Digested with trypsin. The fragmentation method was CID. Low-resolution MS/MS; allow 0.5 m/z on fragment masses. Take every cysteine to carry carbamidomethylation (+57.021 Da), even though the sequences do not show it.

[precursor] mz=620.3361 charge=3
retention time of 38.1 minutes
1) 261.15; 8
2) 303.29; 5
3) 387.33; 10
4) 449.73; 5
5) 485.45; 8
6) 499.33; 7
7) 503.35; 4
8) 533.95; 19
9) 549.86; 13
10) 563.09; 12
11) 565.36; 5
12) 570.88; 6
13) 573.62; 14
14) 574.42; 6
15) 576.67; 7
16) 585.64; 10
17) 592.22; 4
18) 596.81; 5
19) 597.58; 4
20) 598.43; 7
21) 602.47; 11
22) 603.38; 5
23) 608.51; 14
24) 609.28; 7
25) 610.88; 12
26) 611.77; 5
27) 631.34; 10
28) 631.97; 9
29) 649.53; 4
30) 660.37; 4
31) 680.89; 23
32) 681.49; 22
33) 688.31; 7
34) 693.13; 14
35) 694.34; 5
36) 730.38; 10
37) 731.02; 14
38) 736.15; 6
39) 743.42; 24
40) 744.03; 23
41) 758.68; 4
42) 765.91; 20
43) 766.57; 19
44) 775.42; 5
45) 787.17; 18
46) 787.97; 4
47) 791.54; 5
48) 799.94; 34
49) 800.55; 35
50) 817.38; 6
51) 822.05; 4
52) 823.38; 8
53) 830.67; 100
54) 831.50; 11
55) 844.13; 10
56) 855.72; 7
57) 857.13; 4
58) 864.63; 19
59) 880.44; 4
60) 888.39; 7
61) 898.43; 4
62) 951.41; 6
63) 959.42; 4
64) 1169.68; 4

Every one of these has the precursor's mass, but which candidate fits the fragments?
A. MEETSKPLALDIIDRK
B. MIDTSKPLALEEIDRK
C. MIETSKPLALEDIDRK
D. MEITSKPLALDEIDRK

D
b and y ions with a match: 6 for A, 6 for B, 12 for C and 15 for D.

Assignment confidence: 0.99
Annotation:
ion	m/z
y2	303.29
y5	660.37
y6	775.42
y7	888.39
y8	959.42
y10	1169.68
y10(2+)	585.64
y11(2+)	649.53
y12(2+)	693.13
y13(2+)	743.42
y14(2+)	799.94
y15(2+)	864.63
b2	261.15
b7	787.17
b15(2+)	857.13
b10-18(2+) or y14(3+)	533.95